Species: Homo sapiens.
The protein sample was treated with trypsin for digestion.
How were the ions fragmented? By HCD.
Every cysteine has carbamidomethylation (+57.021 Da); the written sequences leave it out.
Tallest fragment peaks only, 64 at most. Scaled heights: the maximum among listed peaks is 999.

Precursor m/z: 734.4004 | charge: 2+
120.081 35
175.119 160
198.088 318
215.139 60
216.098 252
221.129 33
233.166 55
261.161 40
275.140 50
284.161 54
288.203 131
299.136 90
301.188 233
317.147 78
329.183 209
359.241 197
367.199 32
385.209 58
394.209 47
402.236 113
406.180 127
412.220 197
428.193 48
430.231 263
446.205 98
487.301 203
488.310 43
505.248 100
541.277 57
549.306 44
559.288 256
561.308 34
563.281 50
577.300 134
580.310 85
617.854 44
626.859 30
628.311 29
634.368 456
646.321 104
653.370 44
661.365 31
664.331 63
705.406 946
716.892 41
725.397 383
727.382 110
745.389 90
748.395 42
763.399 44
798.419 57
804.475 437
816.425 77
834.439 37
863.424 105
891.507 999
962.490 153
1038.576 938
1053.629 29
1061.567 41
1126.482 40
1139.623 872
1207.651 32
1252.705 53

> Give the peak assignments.
891.507 is y8+; 705.406 is y6+; 1038.576 is y9+; 1139.623 is y10+; 634.368 is y5+; 804.475 is y7+; 725.397 is parent-H2O++; 198.088 is b3-H2O+; 430.231 is b5+; 559.288 is b6-H2O+; 216.098 is b3+; 301.188 is a4+; 329.183 is b4+; 487.301 is y4+; 359.241 is y3+; 412.220 is b5-H2O+; 175.119 is y1+; 577.300 is b6+; 288.203 is y2+; 402.236 is a5+; 646.321 is b7-H2O+; 745.389 is b8-H2O+; 816.425 is b9-H2O+; 664.331 is b7+; 215.139 is internal LT; 1252.705 is y11+; 763.399 is b8+; 653.370 is y12-H2O++; 549.306 is a6+; 617.854 is y11-H2O++; 834.439 is b9+; 120.081 is imm(F); 561.308 is y10-H2O++; 626.859 is y11++

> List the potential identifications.
GSALTFSVAFQALR, 0.99

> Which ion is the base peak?
The identity of the m/z 891.507 peak is y8+: the last 8 residues (SVAFQALR), charge 1+.

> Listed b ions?
b3, b4, b5, b6, b7, b8 and b9.

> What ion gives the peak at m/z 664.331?
Identity of m/z 664.331: b7+ - the first 7 residues (GSALTFS), charge 1+.